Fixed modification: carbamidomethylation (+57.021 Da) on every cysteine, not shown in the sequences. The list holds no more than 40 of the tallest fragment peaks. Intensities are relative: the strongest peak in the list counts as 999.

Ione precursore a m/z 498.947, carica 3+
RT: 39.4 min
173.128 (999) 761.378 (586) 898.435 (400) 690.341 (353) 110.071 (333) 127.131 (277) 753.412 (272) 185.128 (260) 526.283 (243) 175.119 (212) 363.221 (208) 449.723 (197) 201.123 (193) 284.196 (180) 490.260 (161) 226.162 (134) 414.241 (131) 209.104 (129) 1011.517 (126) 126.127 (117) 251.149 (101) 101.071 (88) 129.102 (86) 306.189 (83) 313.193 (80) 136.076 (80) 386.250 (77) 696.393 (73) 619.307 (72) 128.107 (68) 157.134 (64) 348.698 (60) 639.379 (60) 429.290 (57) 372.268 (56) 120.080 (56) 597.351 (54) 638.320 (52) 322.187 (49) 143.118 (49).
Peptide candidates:
1. TVLAVIHAAESVER (high)
Explained intensity: 64% | Cleavages seen: 8 of 13 | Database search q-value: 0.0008 | Order not shown by the fragments: T1-V2, L3-V5, S11-E13
Annotation: 110.071 is imm. H; 157.134 is int LA-CO; 173.128 is a2; 175.119 is y1; 185.128 is int LA; 201.123 is b2; 209.104 is int HA; 251.149 is int IH; 284.196 is int VLA; 322.187 is int IHA; 449.723 is y8^2; 490.260 is y4; 619.307 is y5; 690.341 is y6; 761.378 is y7; 898.435 is y8; 1011.517 is y9

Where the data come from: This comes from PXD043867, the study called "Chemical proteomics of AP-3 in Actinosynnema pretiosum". This sample is of Actinosynnema pretiosum origin. The study asks which proteins of the ansamitocin P-3 (AP-3) producer Actinosynnema pretiosum bind its own product. Cell lysates were photo-crosslinked with an AP-3-derived diazirine-alkyne probe (QG-YNE) or a control probe lacking AP-3 (dead-YNE), enriched on streptavidin, and compared by TMT 2-plex in three assays with different UV exposure times. Proteolysis was carried out with trypsin. Recorded with HCD fragmentation (instrument: Orbitrap Fusion Lumos).